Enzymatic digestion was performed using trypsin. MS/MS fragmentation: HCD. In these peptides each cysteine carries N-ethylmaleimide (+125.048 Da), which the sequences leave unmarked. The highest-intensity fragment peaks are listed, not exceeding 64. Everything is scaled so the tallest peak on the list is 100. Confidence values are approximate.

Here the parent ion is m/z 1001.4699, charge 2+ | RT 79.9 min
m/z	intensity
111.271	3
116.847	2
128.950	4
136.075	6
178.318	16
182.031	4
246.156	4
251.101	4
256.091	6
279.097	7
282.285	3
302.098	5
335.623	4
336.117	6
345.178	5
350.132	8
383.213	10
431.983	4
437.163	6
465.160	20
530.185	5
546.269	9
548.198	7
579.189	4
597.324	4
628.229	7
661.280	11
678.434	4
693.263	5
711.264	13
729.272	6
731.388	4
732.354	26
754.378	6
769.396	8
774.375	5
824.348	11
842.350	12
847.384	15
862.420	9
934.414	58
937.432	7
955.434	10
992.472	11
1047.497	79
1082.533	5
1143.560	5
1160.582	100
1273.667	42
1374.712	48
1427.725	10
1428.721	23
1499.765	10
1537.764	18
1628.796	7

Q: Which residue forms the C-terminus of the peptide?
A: Arginine, R.

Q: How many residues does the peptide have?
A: Residues: 16.

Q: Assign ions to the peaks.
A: 136.08 immonium Y | 246.16 y2+ | 251.10 a2+ | 279.10 b2+ | 302.10 int(DGE) | 336.12 b3+ | 350.13 int(GEY) | 383.21 y3+ | 437.16 a4+ | 465.16 b4+ | 546.27 y4+ | 628.23 b5+ | 711.26 b6-H2O+ | 729.27 b6+ | 732.35 y5+ | 769.40 y12++ | 824.35 b7-H2O+ | 842.35 b7+ | 847.38 y6+ | 862.42 y14++ | 934.41 y7+ | 937.43 b8-H2O+ | 955.43 b8+ | 992.47 prec-H2O++ | 1047.50 y8+ | 1143.56 y9-NH3+ | 1160.58 y9+ | 1273.67 y10+ | 1374.71 y11+ | 1537.76 y12+

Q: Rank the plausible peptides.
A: YDGEYTIILSDWYHAR (very strong)

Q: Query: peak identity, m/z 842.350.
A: Assignment for m/z 842.350: b7+, i.e. the first 7 residues (YDGEYTI), charge 1+.

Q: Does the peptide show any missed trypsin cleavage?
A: No.

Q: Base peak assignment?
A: Identity of m/z 1160.582: y9+ - the last 9 residues (ILSDWYHAR), charge 1+.

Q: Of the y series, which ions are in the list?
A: y2, y3, y4, y5, y6, y7, y8, y9, y10, y11, y12 and y14.